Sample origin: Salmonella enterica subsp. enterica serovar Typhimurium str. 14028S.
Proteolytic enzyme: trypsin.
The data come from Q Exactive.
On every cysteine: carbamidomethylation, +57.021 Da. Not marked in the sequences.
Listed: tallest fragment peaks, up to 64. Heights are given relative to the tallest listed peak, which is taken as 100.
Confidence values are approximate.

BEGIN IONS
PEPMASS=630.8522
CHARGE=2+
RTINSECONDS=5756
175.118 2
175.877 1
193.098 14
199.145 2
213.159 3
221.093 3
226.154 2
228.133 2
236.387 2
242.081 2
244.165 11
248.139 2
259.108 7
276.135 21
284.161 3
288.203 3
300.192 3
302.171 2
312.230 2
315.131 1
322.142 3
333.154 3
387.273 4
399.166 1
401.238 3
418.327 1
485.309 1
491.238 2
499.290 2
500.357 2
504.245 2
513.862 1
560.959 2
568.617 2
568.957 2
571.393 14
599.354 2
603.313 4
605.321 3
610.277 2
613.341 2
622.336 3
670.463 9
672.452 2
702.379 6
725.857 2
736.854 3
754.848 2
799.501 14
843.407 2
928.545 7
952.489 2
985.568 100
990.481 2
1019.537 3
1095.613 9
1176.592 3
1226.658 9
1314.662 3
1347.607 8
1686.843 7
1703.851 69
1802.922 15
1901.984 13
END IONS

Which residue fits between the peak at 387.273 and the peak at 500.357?
The two peaks differ by 113.084; this matches leucine or isoleucine (L/I), residue mass 113.084.

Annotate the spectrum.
{"175.118": "y1", "213.159": "internal LV", "248.139": "a2", "259.108": "b2-NH3", "276.135": "b2", "288.203": "y2", "315.131": "internal QGE", "333.154": "b3", "387.273": "y3", "500.357": "y4", "571.393": "y5", "622.336": "parent-NH3^2", "670.463": "y6", "799.501": "y7", "928.545": "y8", "985.568": "y9", "1095.613": "y10-H2O"}

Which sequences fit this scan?
FQGEEVALVLR [0.99]
Likely also present: GYTSLVVVPVGHHSVEDFNAGLPK (4+, m/z 631.33): b2 221.093, y2 244.165, b3 322.142, y5 485.309, y6 599.354, y11 1176.592, y16 1703.851, y17 1802.922, y18 1901.984